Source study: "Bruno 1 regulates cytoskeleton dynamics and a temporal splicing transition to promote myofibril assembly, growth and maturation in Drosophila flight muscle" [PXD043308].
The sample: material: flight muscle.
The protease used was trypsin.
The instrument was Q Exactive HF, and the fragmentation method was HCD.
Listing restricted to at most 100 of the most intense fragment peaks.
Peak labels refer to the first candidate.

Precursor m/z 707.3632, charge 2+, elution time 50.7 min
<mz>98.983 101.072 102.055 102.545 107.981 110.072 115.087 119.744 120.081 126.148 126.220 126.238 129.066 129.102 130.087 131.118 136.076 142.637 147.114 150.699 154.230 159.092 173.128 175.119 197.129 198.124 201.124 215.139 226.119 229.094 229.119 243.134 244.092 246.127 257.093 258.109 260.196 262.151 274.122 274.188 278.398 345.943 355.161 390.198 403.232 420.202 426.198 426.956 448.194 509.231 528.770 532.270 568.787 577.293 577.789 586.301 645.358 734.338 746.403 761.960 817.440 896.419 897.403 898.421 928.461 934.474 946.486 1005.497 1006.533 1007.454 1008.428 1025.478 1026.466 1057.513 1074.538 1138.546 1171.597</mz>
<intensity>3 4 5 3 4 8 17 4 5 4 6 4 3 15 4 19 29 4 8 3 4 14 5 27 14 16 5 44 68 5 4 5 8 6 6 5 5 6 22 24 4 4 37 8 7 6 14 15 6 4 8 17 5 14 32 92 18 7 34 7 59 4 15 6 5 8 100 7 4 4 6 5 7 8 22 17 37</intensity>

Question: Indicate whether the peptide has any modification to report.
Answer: No, there is none to report.

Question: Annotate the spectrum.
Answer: 175.119 (y1 +R); 274.188 (y2 +V); 403.232 (y3 +E); 532.270 (y4 +E); 645.358 (y5 +I); 746.403 (y6 +T); 817.440 (y7 +A); 946.486 (y8 +E); 1074.538 (y9 +Q); 1171.597 (y10 +P); 586.301 (y10 2+); 243.134 (b2 +EL); 928.461 (y8-H2O); 1057.513 (y9-NH3); 528.770 (y9-H2O 2+); 577.293 (y10-H2O 2+); 577.789 (y10-NH3 2+); 102.055 (a1); 215.139 (a2); 198.124 (int(PQ-CO)); 201.124 (int(EV-CO)); 226.119 (int(PQ)); 229.119 (int(EV)); 258.109 (int(QE)); 355.161 (int(PQE)); 426.198 (int(PQEA)); 101.072 (immonium Q)

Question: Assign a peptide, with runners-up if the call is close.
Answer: ELPQEATIEEVR
Probability correct: 99%

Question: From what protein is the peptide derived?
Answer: Titin (sls, Q9I7U4), residues 6121 to 6132.

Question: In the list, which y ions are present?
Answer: y1, y2, y3, y4, y5, y6, y7, y8, y9 and y10.